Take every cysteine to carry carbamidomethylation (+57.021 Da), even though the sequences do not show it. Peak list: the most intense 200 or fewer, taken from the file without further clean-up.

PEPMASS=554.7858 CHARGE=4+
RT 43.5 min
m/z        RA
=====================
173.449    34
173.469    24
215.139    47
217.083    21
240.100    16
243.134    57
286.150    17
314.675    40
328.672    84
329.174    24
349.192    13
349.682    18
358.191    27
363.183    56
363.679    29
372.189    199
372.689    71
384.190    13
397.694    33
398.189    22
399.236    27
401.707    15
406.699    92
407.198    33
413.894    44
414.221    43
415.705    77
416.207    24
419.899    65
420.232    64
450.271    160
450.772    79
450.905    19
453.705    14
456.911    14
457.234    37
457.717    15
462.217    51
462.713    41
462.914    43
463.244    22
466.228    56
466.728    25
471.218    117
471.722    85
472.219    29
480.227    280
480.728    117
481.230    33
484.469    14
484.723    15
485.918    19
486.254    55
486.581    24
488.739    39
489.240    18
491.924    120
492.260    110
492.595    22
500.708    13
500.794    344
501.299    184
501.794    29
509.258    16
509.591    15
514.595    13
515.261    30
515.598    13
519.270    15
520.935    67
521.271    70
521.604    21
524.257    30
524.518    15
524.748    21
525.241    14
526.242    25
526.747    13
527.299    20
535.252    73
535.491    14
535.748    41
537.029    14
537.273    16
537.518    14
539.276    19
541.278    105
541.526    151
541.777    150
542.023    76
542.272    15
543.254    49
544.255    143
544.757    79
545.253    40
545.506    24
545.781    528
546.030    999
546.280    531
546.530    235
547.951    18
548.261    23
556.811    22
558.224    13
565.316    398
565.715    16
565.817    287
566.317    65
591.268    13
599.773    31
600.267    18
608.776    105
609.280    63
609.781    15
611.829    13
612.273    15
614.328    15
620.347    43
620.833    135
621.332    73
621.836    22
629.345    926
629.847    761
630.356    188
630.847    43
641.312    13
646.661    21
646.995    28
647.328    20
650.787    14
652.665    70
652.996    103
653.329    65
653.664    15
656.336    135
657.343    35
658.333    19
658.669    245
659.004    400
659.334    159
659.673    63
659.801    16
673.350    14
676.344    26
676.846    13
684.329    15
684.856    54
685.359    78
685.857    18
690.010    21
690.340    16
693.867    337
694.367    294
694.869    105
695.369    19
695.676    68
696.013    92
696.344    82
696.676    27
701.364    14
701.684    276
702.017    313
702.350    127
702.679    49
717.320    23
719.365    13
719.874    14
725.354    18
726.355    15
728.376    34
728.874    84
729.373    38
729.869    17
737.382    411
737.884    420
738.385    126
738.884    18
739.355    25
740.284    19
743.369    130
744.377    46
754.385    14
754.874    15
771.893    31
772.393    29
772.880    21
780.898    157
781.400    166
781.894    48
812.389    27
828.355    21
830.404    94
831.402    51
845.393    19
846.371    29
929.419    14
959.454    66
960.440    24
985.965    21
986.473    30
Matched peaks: y8^2+ 450.27; y9^2+ +T 500.79; y10^2+ +E 565.32; y11^2+ +Q 629.35; y11^3+ 419.90; y12^2+ +E 693.87; y12^3+ 462.91; y13^2+ +S 737.38; y13^3+ 491.92; y14^2+ +S 780.90; y14^3+ 520.94; y17^3+ +RQE 658.67; y18^3+ +E 701.68; b2 +IE 243.13; b3 +R 399.24; b4 +Q 527.30; b5 +E 656.34; b5^2+ 328.67; b6 +S 743.37; b6^2+ 372.19; b7 +S 830.40; b7^2+ 415.71; b8^2+ +E 480.23; b9^2+ +Q 544.26; b10^2+ +E 608.78; y11-17^2+ 620.83; y12-18^2+ 684.86; y12-17^2+ 685.36; y13-18^2+ 728.38; y13-17^2+ 728.87; y14-18^2+ 771.89; b6-18 725.35; b6-18^2+ 363.18; b6-17^2+ 363.68; b7-18 812.39; b7-18^2+ 406.70; b8-18^2+ 471.22; b9-18^2+ 535.25; b10-18^2+ 599.77; b10-17^2+ 600.27; b11-17^2+ 650.79; a2 215.14; int(ES) 217.08; int(ER) 286.15; int(PTRGE) 541.28; int(ERQE) 543.25; b5^2+ M+1 329.17; b6^2+ M+1 372.69; b7-18^2+ M+1 407.20; b7^2+ M+1 416.21; y11^3+ M+1 420.23; y8^2+ M+1 450.77; y12^3+ M+1 463.24; b8-18^2+ M+1 471.72; b8-18^2+ M+2 472.22; b8^2+ M+1 480.73; b8^2+ M+2 481.23; y13^3+ M+1 492.26; y13^3+ M+2 492.60; y9^2+ M+1 501.30; y14^3+ M+1 521.27; y14^3+ M+2 521.60; b9^2+ M+1 544.76; y10^2+ M+1 565.82; y10^2+ M+2 566.32; b10^2+ M+1 609.28; b10^2+ M+2 609.78; y11-17^2+ M+1 621.33; y11-17^2+ M+2 621.84; y11^2+ M+1 629.85; b5 M+1 657.34; y17^3+ M+1 659.00; y17^3+ M+2 659.33; y17^3+ M+3 659.67; y12-17^2+ M+1 685.86; y12^2+ M+1 694.37; y12^2+ M+2 694.87; y12^2+ M+3 695.37; y18^3+ M+1 702.02; y18^3+ M+2 702.35; y18^3+ M+3 702.68; b6-18 M+1 726.36; y13-17^2+ M+1 729.37; y13-17^2+ M+2 729.87; y13^2+ M+1 737.88; y13^2+ M+2 738.39; y13^2+ M+3 738.88; b6 M+1 744.38; y14-18^2+ M+1 772.39; y14^2+ M+1 781.40; b7 M+1 831.40
First choice: IERQESSEQETPTRGELVK
Reliability: near certain, 99%
Calculated monoisotopic mass: 2215.1081 Da; Matched intensity: 66%; Cleavages seen: 11 of 18; Protein match: Spectrin beta chain (Sptbn4, Q8VIE5); Precursor neutral mass: 2215.114 Da

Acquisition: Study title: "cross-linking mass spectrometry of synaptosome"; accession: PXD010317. The sample was taken from Mus musculus. Conditions of this sample: run type: fraction series; strain: C57BL/6; material: cerebellum; extract: synaptosome fraction; treatment: DSSO cross-linking; fraction: SCX fraction 18. Digested with trypsin. Recorded with CID fragmentation (instrument: LTQ Orbitrap Elite).